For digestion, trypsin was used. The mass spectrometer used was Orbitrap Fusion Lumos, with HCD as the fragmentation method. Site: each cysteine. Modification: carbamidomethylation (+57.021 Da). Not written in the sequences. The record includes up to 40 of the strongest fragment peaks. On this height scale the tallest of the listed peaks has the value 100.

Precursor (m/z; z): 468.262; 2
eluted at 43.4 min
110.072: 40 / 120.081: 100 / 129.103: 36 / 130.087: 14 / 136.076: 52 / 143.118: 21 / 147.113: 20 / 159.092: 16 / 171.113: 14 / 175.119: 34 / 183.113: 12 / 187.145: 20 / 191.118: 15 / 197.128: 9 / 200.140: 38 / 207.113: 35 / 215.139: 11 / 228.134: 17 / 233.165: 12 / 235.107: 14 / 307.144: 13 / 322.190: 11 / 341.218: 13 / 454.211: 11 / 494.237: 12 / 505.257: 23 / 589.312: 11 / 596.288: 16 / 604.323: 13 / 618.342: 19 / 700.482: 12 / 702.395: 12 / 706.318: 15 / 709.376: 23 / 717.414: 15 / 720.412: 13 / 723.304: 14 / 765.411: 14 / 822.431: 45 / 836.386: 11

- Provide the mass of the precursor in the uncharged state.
  From (m/z − 1.00728) × 2 we get 934.509 Da.

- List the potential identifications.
  IGFLCGIR
Conf.: almost certain, 99%

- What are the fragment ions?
  m/z 120.081: Imm-F
m/z 822.431: y7+
m/z 175.119: y1+
m/z 505.257: y4+
m/z 143.118: a2+
m/z 618.342: y5+
m/z 171.113: b2+
m/z 765.411: y6+

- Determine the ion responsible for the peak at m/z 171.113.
  Identity of m/z 171.113: b2+ - the first 2 residues (IG), charge 1+.

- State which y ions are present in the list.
  y1, y4, y5, y6 and y7.